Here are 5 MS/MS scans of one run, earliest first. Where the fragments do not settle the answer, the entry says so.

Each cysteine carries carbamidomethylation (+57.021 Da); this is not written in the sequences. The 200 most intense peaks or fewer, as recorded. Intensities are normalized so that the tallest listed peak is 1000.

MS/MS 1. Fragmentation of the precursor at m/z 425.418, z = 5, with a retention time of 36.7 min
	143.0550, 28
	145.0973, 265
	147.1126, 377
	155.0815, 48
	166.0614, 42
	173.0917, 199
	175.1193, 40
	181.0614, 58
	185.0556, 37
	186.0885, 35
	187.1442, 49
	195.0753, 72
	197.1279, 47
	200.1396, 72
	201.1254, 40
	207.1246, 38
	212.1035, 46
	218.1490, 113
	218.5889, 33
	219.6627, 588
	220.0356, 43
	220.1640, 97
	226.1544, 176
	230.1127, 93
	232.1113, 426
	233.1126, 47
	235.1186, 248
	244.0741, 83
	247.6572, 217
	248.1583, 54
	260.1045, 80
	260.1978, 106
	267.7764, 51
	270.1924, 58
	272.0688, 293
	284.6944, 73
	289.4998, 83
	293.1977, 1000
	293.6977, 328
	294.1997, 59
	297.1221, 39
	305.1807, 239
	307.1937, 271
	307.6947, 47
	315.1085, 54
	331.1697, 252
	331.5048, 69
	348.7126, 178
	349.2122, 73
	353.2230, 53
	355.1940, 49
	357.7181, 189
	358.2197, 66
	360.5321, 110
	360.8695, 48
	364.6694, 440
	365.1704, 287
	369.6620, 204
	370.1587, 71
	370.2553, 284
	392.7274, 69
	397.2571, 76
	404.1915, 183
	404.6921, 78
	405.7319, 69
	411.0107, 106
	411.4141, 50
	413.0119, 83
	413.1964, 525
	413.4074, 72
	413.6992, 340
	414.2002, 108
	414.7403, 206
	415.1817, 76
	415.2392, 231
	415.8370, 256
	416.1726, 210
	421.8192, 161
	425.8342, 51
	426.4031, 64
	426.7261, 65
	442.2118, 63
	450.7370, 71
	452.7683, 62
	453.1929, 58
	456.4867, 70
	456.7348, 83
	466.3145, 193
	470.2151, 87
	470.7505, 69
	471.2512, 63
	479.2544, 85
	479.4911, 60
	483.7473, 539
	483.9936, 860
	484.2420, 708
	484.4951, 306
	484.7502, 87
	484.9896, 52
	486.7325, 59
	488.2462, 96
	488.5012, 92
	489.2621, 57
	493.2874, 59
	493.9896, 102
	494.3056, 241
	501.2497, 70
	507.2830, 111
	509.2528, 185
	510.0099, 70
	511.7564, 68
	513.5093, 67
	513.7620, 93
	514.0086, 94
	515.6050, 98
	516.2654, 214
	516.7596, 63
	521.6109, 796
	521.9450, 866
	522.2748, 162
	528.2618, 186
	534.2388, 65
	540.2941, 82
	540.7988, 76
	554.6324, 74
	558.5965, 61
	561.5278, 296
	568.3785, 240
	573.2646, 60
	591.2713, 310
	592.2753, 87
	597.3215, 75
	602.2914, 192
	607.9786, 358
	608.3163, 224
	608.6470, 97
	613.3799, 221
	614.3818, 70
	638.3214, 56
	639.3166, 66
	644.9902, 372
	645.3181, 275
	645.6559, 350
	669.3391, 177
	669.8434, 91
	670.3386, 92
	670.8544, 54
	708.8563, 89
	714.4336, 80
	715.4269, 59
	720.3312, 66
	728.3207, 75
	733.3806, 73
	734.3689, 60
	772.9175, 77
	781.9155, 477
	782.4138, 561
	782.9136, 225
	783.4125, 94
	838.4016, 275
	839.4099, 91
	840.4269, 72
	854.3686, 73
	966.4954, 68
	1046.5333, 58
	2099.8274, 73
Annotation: y1 +K = 147.11, y2 +L = 260.20, y3 +H = 397.26, y4 +P = 494.31, y4^2 = 247.66, y7 +DDN = 838.40, y8 +K = 966.50, y8^2 = 483.75, y9^2 +I = 540.29, y9^3 = 360.53, y11^2 +EE = 669.34, y12^2 +K = 733.38, y12^3 = 489.26, y13^2 +P = 781.92, y13^3 = 521.61, y14^3 +V = 554.63, y15^3 +C = 607.98, y17^5 +TQ = 411.01, b2 +AT = 173.09, y13-H2O^2 = 772.92, b2-H2O = 155.08, a2 = 145.10, p-NH3^5 = 421.82, internal PKE = 355.19, internal PKEE = 484.24, internal PKEEI = 597.32, y4^2 isotope = 248.16, y9^3 isotope = 360.87, y13^3 isotope = 521.95, y13^3 2nd isotope = 522.27, y9^2 isotope = 540.80, y15^3 isotope = 608.32, y15^3 2nd isotope = 608.65, y11^2 isotope = 669.84, y13^2 isotope = 782.41, y13^2 2nd isotope = 782.91, y13^2 3rd isotope = 783.41, y7 isotope = 839.41
Candidate sequences: {"ATQCVPKEEIKDDNPHLK isolated at M+1": 0.90}
Modified residues: only the fixed ones
Molecular formula: C90H148N26O31S

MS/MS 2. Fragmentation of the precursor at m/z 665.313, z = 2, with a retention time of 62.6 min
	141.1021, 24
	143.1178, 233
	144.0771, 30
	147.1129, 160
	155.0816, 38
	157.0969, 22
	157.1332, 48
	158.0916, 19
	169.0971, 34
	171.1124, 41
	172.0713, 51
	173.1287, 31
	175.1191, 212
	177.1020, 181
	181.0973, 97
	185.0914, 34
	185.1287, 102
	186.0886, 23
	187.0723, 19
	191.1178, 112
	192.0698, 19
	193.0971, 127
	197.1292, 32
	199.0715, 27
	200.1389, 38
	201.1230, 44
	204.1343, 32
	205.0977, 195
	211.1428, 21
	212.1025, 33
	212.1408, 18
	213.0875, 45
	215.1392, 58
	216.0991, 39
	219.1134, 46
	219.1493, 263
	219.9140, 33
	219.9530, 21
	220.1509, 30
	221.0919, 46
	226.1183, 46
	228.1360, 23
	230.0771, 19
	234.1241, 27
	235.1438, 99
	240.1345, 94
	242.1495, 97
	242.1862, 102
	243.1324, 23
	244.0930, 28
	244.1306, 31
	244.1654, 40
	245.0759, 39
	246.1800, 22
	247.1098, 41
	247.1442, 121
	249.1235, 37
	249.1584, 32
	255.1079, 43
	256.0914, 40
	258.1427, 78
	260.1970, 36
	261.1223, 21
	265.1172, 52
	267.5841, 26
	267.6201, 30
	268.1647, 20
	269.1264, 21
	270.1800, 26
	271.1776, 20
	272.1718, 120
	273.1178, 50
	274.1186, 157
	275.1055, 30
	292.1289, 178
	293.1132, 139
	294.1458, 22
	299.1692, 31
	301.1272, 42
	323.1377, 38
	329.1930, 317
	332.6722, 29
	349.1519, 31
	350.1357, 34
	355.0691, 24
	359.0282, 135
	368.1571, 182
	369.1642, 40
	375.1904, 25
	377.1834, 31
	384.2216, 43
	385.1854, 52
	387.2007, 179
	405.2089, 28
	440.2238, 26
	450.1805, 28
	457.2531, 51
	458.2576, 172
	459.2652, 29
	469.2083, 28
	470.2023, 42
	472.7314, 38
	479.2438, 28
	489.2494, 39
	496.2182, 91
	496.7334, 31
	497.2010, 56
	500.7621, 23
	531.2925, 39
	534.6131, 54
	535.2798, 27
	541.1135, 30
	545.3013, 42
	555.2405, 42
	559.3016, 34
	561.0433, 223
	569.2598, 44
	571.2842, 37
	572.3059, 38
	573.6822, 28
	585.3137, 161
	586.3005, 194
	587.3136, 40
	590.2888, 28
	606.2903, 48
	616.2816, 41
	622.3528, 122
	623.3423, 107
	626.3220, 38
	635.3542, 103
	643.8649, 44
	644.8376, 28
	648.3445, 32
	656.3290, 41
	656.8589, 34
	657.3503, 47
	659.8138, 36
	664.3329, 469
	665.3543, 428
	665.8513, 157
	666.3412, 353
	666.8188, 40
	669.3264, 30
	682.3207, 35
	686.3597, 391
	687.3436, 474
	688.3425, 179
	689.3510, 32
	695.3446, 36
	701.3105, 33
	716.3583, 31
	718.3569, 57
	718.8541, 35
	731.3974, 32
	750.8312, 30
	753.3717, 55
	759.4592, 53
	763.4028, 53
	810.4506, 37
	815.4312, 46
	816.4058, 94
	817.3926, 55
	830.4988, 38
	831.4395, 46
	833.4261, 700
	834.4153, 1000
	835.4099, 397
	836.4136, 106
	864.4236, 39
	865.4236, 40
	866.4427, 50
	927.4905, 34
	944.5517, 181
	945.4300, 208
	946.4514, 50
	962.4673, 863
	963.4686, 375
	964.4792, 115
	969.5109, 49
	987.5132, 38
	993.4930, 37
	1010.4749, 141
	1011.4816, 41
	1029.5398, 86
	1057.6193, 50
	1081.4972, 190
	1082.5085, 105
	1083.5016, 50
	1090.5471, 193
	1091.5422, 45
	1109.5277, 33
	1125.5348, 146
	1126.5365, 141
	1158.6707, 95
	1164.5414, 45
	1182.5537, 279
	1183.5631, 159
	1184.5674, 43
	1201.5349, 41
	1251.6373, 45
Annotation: y1 +R = 175.12, y2 +P = 272.17, y3 +G = 329.19, y4 +Q = 457.25, y5 +Q(deam) = 586.30, y6 +T = 687.34, y7 +F = 834.42, y8 +Q = 962.47, y9 +Y = 1125.53, y10 +G = 1182.55, b2 +FG = 205.10, b3 +Y = 368.16, b4 +Q = 496.22, y1-NH3 = 158.09, y4-NH3 = 440.22, y6-H2O = 669.33, y7-H2O = 816.41, y7-NH3 = 817.39, y8-H2O^2 = 472.73, y10-H2O = 1164.54, a2 = 177.10, internal GYQ = 349.15, internal QFT = 377.18, b3 isotope = 369.16, y6 isotope = 688.34, y6 2nd isotope = 689.35, y8 isotope = 963.47, y8 2nd isotope = 964.48, y9 isotope = 1126.54, y10 isotope = 1183.56, y10 2nd isotope = 1184.57
Candidate sequences: {"FGYQFTQ(deam)QGPR": 0.70, "FGYQ(deam)FTQQGPR": 0.20, "FGYQFTQQ(deam)GPR": 0.10}

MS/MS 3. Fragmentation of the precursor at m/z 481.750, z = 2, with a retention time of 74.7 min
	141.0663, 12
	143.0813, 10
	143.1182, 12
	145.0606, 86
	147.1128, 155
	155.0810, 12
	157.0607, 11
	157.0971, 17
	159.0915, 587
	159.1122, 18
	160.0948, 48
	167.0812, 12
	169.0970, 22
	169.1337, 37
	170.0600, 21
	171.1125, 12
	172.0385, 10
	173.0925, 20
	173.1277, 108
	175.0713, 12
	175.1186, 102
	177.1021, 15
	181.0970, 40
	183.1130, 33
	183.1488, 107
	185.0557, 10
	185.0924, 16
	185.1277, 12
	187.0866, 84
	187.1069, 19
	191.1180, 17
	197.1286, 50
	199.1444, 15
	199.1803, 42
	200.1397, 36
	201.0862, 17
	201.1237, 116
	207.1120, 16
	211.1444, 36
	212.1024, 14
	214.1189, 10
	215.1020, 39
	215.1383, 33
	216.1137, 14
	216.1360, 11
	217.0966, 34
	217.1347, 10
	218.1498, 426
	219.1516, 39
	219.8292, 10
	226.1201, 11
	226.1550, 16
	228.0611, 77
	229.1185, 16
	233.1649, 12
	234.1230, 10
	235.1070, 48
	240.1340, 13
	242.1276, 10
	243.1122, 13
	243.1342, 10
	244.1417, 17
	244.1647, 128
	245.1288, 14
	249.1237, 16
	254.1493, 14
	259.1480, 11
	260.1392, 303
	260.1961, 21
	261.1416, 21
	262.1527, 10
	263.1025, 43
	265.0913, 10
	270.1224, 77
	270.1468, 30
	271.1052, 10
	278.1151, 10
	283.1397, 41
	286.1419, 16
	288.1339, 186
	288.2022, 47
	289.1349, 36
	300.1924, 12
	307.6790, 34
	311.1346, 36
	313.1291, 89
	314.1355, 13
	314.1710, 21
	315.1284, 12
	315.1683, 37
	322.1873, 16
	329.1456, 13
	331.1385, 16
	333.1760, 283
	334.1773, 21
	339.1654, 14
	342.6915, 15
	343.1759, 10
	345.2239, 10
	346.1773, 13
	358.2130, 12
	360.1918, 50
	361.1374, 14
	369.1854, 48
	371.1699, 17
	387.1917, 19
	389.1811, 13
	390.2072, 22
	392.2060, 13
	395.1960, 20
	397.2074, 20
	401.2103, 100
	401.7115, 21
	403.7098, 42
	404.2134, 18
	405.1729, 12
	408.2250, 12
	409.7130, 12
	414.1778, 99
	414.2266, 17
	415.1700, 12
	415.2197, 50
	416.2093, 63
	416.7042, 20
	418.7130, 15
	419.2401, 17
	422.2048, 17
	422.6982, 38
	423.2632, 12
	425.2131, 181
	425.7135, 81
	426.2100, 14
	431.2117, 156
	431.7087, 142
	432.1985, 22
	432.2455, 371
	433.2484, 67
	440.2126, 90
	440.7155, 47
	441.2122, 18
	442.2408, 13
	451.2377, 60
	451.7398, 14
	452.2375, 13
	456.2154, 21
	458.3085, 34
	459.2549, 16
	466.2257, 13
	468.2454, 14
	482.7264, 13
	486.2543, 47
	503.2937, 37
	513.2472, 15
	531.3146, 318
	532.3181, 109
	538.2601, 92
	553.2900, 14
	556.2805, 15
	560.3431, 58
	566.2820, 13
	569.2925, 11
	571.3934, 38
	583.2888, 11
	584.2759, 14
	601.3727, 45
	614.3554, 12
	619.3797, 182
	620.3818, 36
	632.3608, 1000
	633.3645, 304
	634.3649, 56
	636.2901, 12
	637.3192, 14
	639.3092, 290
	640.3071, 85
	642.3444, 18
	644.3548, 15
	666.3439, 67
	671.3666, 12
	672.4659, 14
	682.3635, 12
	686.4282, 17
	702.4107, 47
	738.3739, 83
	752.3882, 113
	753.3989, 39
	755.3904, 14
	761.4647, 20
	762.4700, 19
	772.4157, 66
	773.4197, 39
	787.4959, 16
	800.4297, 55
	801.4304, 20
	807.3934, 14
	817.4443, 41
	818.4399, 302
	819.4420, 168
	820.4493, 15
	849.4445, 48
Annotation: y1 +K = 147.11, y2 +A = 218.15, y3 +D = 333.18, y4 +V = 432.25, y5 +V = 531.31, y6 +T = 632.36, y7 +W = 818.44, b1 +(carb)-T = 145.06, b2 +W = 331.14, y2-H2O = 200.14, y2-NH3 = 201.12, y3-H2O = 315.17, y4-NH3 = 415.22, y6-H2O = 614.36, y6-H2O^2 = 307.68, y7-H2O = 800.43, y7-NH3^2 = 401.21, b2-H2O = 313.13, b3-H2O = 414.18, b4-H2O = 513.25, internal VD-CO = 187.11, internal VV = 199.14, internal VD = 215.10, internal WT-CO = 260.14, internal WT-H2O = 270.12, internal VDA = 286.14, internal WT = 288.13, internal TVV = 300.19, internal VVD = 314.17, Imm-W = 159.09, Imm-W isotope = 160.09, y2 isotope = 219.15, internal WT-CO isotope = 261.14, internal WT isotope = 289.13, b2-H2O isotope = 314.14, y3 isotope = 334.18, y7-NH3^2 isotope = 401.71, y4 isotope = 433.25, y5 isotope = 532.32, y6 isotope = 633.36, y6 2nd isotope = 634.36, y7-H2O isotope = 801.43, y7 isotope = 819.44, y7 2nd isotope = 820.45
Candidate sequences: {"(carb)-TWTVVDAK": 0.99}
Modified residues: carbamylation on the N-terminus
Molecular formula: C43H67N11O14

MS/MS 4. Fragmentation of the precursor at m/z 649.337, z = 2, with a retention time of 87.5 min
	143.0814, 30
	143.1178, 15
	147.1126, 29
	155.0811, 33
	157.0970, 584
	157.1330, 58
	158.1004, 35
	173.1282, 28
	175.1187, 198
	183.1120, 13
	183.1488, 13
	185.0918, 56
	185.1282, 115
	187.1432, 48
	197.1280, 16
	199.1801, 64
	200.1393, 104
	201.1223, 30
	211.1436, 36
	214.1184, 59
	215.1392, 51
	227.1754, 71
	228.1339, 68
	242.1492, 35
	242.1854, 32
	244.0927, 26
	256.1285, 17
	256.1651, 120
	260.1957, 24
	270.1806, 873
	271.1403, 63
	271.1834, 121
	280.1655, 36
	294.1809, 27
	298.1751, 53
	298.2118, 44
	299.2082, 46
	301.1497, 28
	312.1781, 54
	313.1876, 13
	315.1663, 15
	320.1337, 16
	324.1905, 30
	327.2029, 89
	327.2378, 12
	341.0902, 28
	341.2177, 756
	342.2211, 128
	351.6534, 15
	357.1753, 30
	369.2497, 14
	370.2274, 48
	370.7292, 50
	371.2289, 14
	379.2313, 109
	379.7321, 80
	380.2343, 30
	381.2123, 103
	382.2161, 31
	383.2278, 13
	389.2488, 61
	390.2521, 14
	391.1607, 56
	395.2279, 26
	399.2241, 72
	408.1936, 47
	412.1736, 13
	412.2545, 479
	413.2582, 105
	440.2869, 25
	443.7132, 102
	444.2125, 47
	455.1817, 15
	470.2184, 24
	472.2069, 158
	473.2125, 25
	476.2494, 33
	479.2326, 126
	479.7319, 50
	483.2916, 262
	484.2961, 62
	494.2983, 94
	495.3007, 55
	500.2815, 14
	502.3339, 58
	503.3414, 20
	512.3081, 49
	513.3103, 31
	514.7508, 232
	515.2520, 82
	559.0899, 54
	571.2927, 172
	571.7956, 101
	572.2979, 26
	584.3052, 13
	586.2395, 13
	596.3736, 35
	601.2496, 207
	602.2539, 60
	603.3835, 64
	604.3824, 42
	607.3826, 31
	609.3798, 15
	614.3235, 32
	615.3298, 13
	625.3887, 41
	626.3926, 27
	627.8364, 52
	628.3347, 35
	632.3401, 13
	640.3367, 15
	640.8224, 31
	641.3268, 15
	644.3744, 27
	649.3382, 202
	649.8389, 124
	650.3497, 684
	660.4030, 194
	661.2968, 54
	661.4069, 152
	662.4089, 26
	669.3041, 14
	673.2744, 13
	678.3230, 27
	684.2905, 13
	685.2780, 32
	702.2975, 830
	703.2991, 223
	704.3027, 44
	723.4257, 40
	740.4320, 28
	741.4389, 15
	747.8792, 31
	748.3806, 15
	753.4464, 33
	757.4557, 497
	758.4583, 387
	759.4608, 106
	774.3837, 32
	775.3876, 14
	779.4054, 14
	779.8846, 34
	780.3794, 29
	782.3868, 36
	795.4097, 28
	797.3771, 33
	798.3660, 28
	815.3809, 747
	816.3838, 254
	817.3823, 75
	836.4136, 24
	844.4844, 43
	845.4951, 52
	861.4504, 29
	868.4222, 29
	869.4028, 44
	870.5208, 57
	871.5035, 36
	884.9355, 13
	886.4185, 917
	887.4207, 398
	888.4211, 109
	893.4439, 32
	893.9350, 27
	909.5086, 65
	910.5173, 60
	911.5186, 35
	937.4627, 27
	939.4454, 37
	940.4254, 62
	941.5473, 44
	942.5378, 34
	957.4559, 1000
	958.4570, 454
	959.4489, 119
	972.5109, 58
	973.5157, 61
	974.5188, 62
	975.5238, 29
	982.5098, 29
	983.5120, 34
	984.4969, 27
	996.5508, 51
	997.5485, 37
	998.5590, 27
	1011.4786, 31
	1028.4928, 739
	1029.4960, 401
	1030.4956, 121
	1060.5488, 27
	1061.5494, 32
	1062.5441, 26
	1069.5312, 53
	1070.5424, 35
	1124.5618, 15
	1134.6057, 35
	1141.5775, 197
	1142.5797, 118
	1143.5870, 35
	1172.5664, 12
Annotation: y1 +R = 175.12, y2 +H = 312.18, y3 +C = 472.21, y4 +E = 601.25, y5 +T = 702.30, y5^2 = 351.65, y6 +L = 815.38, y6^2 = 408.19, y7 +A = 886.42, y7^2 = 443.71, y8 +A = 957.46, y8^2 = 479.23, y9 +A = 1028.49, y9^2 = 514.75, y10 +L = 1141.58, y10^2 = 571.29, b1 +(carb)-I = 157.10, b2 +L = 270.18, b3 +A = 341.22, b4 +A = 412.25, b5 +A = 483.29, b6 +L = 596.37, y3-NH3 = 455.18, y5-H2O = 684.29, y5-NH3 = 685.28, y6-H2O = 797.38, y8-H2O = 939.45, y8-NH3 = 940.43, a2 = 242.19, p-H2O^2 = 640.34, p-NH3^2 = 640.82, p^2 = 649.34, internal AA = 143.08, internal LA-CO = 157.13, internal LA = 185.13, internal LT-CO = 187.14, internal LT-H2O = 197.13, internal AAA = 214.12, internal LT = 215.14, internal LAA = 256.17, internal LAAA = 327.20, b1 isotope = 158.10, b2 isotope = 271.18, b3 isotope = 342.22, b4 isotope = 413.26, y7^2 isotope = 444.21, y3 isotope = 473.21, y8^2 isotope = 479.73, b5 isotope = 484.30, y9^2 isotope = 515.25, y10^2 isotope = 571.80, y10^2 2nd isotope = 572.30, y4 isotope = 602.25, p-NH3^2 isotope = 641.33, p^2 isotope = 649.84, y5 isotope = 703.30, y5 2nd isotope = 704.30, y6 isotope = 816.38, y6 2nd isotope = 817.38, y7 isotope = 887.42, y7 2nd isotope = 888.42, y8 isotope = 958.46, y9 isotope = 1029.50, y9 2nd isotope = 1030.50, y10 isotope = 1142.58, y10 2nd isotope = 1143.59
Candidate sequences: {"(carb)-ILAAALTECHR": 0.99}
Modified residues: carbamylation on the N-terminus
Molecular formula: C54H92N18O17S

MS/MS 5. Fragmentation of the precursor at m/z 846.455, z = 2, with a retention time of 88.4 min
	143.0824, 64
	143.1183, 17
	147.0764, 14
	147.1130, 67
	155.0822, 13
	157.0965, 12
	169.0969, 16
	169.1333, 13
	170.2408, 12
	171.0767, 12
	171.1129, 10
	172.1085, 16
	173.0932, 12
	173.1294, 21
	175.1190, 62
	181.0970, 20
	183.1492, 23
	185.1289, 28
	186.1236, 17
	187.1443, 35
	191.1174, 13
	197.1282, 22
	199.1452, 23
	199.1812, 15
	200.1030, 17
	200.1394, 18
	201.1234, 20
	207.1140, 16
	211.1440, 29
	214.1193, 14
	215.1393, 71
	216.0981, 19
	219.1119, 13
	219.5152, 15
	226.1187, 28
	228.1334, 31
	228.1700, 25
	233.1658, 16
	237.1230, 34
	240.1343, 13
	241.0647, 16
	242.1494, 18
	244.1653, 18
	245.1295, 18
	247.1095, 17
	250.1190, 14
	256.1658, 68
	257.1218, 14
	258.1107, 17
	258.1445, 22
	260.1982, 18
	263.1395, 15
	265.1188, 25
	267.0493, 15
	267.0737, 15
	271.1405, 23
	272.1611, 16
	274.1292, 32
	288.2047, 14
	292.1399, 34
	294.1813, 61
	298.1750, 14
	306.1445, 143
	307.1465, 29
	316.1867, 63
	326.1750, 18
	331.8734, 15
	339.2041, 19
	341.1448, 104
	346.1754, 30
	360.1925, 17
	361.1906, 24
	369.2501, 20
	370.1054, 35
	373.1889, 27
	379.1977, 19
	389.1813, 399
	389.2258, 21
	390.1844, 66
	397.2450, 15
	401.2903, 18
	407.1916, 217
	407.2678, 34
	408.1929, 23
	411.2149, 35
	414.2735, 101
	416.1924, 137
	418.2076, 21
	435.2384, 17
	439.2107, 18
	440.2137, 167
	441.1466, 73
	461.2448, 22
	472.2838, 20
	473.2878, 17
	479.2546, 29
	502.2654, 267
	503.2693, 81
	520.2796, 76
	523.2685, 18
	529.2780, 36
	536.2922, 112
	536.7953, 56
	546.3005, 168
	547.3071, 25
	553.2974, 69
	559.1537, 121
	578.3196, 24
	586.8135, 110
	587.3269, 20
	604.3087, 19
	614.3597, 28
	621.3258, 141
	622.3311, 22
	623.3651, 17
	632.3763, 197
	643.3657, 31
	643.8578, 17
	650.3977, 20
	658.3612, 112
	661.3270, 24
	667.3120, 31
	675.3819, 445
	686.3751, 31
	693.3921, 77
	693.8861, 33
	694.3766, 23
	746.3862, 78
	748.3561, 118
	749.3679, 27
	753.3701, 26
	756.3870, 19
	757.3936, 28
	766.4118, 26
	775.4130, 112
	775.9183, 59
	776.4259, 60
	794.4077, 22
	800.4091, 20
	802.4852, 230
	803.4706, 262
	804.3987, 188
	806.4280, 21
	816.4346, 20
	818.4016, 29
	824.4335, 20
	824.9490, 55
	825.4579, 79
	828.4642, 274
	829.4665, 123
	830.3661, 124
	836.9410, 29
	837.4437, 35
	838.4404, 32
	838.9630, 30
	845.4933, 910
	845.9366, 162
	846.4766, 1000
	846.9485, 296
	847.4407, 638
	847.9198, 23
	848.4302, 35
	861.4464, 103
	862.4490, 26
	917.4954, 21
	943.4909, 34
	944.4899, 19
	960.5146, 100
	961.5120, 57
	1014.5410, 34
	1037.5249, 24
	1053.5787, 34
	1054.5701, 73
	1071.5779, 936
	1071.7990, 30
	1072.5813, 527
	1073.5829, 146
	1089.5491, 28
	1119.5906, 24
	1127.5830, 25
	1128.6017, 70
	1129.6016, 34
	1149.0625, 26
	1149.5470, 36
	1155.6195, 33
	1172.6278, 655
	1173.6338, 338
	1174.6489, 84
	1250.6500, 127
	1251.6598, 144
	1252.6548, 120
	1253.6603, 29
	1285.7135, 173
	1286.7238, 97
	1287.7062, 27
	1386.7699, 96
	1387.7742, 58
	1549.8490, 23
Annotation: y1 +K = 147.11, y4 +NRE = 546.30, y5 +D = 661.33, y6 +S = 748.36, y7 +L = 861.45, y9 +PL = 1071.58, y9^2 = 536.29, y10 +T = 1172.63, y10^2 = 586.81, y11 +I = 1285.71, y11^2 = 643.37, y12 +T = 1386.77, y13 +Y = 1549.85, y13^2 = 775.41, b1 +(carb)-V = 143.08, b2 +Y = 306.14, b3 +T = 407.19, b4 +I = 520.28, b5 +T = 621.33, y2-H2O = 258.14, y4-NH3 = 529.28, y8-NH3^2 = 479.25, y9-H2O = 1053.58, y9-NH3 = 1054.57, y10-NH3 = 1155.62, y13-H2O^2 = 766.41, b3-H2O = 389.18, b4-H2O = 502.27, b10-H2O = 1128.60, a3 = 379.20, p-H2O^2 = 837.44, internal LS-CO = 173.13, internal PL-CO = 183.15, internal TI-CO = 187.14, internal TI-H2O = 197.13, internal LS = 201.12, internal PL = 211.14, internal TI = 215.14, internal YT-CO = 237.12, internal YT-H2O = 247.11, internal YT = 265.12, internal TIT-H2O = 298.18, internal TIT = 316.19, b2 isotope = 307.15, b3-H2O isotope = 390.18, b3 isotope = 408.19, b4-H2O isotope = 503.27, y9^2 isotope = 536.80, y4 isotope = 547.31, b5 isotope = 622.33, y13^2 isotope = 775.92, y13^2 2nd isotope = 776.43, y7 isotope = 862.45, y9 isotope = 1072.58, y9 2nd isotope = 1073.58, b10-H2O isotope = 1129.60, y10 isotope = 1173.63, y11 isotope = 1286.72, y12 isotope = 1387.77
Candidate sequences: {"(carb)-VYTITPLLSDNREK": 0.99}
Modified residues: carbamylation on the N-terminus
Molecular formula: C74H122N20O25

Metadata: This one is from Homo sapiens. The sample: strain: NB4; material: cells; medium: RPMI-1640; method: label-free nanoLC-MS/MS, Q Exactive, Top10 HCD. Cleaved with trypsin. Fragmentation technique: HCD.